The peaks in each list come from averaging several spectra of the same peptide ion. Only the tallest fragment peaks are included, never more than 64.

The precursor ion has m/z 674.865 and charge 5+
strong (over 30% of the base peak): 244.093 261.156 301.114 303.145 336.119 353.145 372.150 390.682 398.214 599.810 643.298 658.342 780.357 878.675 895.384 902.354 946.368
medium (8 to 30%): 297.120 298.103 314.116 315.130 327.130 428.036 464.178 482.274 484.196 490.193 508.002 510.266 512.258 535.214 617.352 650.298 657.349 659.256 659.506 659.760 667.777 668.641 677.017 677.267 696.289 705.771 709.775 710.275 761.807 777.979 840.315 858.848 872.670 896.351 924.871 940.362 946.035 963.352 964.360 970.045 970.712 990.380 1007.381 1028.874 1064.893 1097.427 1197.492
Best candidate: YGDQAMAGMDHSQMMGHMGHGNMN[Deamidated]HMNHGGK
Estimated probability: 0.98
Calculated mass: 3369.2872 Da; Explained intensity: 53%; Cleavages seen: 17 of 30; Protein match: Multicopper oxidase CueO (cueO, P36649); Species: Escherichia coli
Peak identities: 780.36 = y7, 244.09 = internal-DQ, 336.12 = b3, 902.35 = y25^3, 643.30 = y6, 390.68 = y7^2, 895.38 = y8, 301.11 = internal-GDQ, 261.16 = y3, 946.37 = y26^3 M+1, 372.15 = internal-GDQA, 878.68 = y24^3, 398.21 = y4, 315.13 = internal-DQA, 512.26 = y5, 1097.43 = y20^2, 1197.49 = y11, 761.81 = y14^2, 696.29 = y13^2, 946.04 = y26^3, 464.18 = b4, 858.85 = y16^2, 667.78 = y12^2, 535.21 = b5, 484.20 = internal-HSQM

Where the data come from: Sample: Escherichia coli. Which fragmentation method? HCD.